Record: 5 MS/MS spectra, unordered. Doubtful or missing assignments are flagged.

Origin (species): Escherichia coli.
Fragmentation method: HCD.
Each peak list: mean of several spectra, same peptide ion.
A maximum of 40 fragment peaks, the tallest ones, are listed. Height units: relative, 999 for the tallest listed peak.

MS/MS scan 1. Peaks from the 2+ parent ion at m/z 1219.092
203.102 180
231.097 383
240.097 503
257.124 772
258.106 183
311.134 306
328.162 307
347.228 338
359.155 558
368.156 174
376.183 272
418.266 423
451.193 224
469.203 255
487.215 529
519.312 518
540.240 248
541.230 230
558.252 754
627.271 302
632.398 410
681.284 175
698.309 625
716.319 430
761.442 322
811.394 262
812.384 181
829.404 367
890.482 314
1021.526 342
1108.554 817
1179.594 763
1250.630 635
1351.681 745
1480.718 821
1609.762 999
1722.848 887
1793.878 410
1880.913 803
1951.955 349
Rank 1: TEQQASALEETAASMEQLTATVK
Certainty: 90%
Theoretical neutral mass: 2436.1690 Da
Protein: Methyl-accepting chemotaxis protein II (tar, P07017)
Location: 293-315
Marked peaks: {"a2": 203.10, "b2": 231.10, "internal QQA": 328.16, "y3": 347.23, "b3": 359.16, "y4": 418.27, "b4-H2O": 469.20, "b4": 487.22, "y5": 519.31, "b5-H2O": 540.24, "b5-NH3": 541.23, "b5": 558.25, "b6-H2O": 627.27, "y6": 632.40, "b7-H2O": 698.31, "b7": 716.32, "b8-H2O": 811.39, "b8-NH3": 812.38, "b8": 829.40}

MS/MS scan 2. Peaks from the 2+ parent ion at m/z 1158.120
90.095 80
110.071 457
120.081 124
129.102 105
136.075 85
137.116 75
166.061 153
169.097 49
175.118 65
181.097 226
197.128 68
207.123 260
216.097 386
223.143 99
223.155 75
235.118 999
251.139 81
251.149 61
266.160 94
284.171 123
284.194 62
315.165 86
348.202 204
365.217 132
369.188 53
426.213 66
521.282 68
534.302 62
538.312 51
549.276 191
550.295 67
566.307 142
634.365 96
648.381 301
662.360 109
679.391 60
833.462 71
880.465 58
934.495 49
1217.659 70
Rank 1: TNVPHIFAIGDIVGQPMLAHKG
Certainty: 60%
Marked peaks: {"H immonium": 110.07, "F immonium": 120.08, "b2": 216.10, "b3": 315.17, "internal PHI": 348.20, "a5": 521.28, "b5": 549.28, "internal PHIFA": 566.31, "a6": 634.37, "b6": 662.36, "internal PHIFAI": 679.39, "b8": 880.47}

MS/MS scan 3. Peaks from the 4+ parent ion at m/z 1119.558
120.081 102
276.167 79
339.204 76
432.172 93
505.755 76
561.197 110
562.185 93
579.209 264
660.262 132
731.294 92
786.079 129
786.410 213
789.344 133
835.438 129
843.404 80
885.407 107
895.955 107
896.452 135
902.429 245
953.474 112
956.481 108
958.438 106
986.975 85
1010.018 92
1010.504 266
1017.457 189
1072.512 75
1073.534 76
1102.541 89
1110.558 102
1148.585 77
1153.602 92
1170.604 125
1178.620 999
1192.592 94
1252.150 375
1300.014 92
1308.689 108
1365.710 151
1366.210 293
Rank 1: TTNDM(+15.99)PIIDPQGFDALNLFPLQINPHFTNALPEGHKGETR
Certainty: 90%
Theoretical neutral mass: 4474.2016 Da
Marked peaks: {"F immonium": 120.08, "y2": 276.17, "internal PLQ": 339.20, "b4": 432.17, "y9(2+)": 505.76, "b5-H2O": 561.20, "b5-NH3": 562.19, "b5": 579.21, "y21(3+)": 786.08, "y21(3+) iso1": 786.41, "b7": 789.34, "b8-NH3": 885.41, "y16(2+)": 895.96, "y16(2+) iso1": 896.45, "b8": 902.43, "y9": 1010.50, "b9": 1017.46, "y19(2+)": 1073.53, "y31(3+)": 1153.60, "y21(2+)": 1178.62, "y22(2+)": 1252.15, "y24(2+)": 1365.71, "y24(2+) iso1": 1366.21}

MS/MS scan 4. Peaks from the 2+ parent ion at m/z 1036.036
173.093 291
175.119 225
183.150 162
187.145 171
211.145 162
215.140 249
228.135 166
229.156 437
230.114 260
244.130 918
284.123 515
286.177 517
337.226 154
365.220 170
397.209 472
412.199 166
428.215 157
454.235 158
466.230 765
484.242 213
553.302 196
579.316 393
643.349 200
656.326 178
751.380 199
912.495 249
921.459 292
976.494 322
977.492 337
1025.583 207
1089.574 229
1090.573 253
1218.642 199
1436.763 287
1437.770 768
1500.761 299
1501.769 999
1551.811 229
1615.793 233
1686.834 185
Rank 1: TALVANPWQLGN(+0.98)VAAM(+15.99)LER
Certainty: 90%
Theoretical neutral mass: 2070.0568 Da
Protein: DNA gyrase subunit A (gyrA, P0AES4)
Location: 408-426
Marked peaks: {"b2": 173.09, "y1": 175.12, "b3": 286.18, "internal PWQ": 412.20, "b6-NH3": 553.30, "y13(2+)": 751.38, "y18-H2O(2+)": 976.49, "y9": 977.49, "y10": 1090.57, "y11": 1218.64, "b14": 1436.76, "y13-CH4SO": 1437.77, "y13": 1501.77, "y14-CH4SO": 1551.81, "y14": 1615.79, "y15": 1686.83}

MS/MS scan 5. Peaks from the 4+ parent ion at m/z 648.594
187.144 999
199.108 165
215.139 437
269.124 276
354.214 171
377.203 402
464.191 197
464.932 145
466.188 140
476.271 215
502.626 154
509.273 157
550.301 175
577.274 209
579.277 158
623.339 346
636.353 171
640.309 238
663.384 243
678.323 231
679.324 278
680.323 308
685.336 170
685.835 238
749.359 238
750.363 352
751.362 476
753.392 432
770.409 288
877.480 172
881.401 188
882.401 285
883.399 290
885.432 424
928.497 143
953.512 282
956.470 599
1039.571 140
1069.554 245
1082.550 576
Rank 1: TPGN(+0.98)IAAIRPMKDGVIADFFVTEK
Certainty: 90%
Theoretical neutral mass: 2590.3465 Da
Protein: Cell shape-determining protein MreB (mreB, P0A9X4)
Location: 66-89
Marked peaks: {"b2": 199.11, "y3": 377.20, "y4": 476.27, "y5": 623.34, "y6": 770.41, "b9-H2O": 877.48, "y7": 885.43, "y8": 956.47, "y9": 1069.55}